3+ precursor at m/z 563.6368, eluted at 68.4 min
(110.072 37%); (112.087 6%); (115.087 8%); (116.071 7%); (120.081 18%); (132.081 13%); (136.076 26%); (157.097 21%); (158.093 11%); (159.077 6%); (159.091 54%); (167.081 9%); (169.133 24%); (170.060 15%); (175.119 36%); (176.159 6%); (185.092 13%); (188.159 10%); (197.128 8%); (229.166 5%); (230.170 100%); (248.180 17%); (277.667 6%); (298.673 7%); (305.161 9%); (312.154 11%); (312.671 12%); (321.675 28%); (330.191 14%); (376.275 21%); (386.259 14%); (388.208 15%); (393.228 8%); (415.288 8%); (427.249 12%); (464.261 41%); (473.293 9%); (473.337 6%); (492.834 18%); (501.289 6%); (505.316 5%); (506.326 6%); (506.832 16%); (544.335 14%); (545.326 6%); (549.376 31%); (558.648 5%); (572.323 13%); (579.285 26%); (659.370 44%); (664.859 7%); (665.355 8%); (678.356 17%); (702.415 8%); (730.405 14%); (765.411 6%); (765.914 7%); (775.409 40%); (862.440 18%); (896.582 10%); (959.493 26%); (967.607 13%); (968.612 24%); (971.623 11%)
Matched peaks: 112.09 [R-NH3 immonium], 120.08 [F immonium], 157.10 [int PS-CO], 158.09 [y1-NH3+], 159.09 [W immonium], 167.08 [int PS-H2O], 169.13 [int PV-CO], 175.12 [y1+], 185.09 [int PS], 197.13 [int PV], 230.17 [intact tag], 305.16 [y2-NH3+], 312.15 [int PVD], 321.68 [b3-NH3++], 330.19 [b3++], 388.21 [y7++], 393.23 [y3+], 464.26 [y4+], 473.29 [int K(tmt)D], 579.29 [y5+], 659.37 [b3+], 678.36 [y6+], 702.42 [a4+], 730.41 [b4+], 775.41 [y7+], 862.44 [y8+], 959.49 [y9+]
Match: WK(tmt)DAPSPVDAAFR
Estimated probability: 0.99
Next best: none in contention
PTMs: a TMT 6/10/11-plex tag on K2 | Elemental formula: C75[13C]4H118N19[15N]O21 | Theoretical neutral mass: 1687.8885 Da | Precursor mass error: +0.0 ppm | Explained intensity: 59% | Bonds covered: 9 of 12 | Source protein: Hemopexin (HPX, Q3SZV7)

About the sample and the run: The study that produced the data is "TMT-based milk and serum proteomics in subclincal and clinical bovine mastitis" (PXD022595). Organism(s): Bos taurus. Sample details: material: serum. Proteins were digested with trypsin. Run on Q Exactive.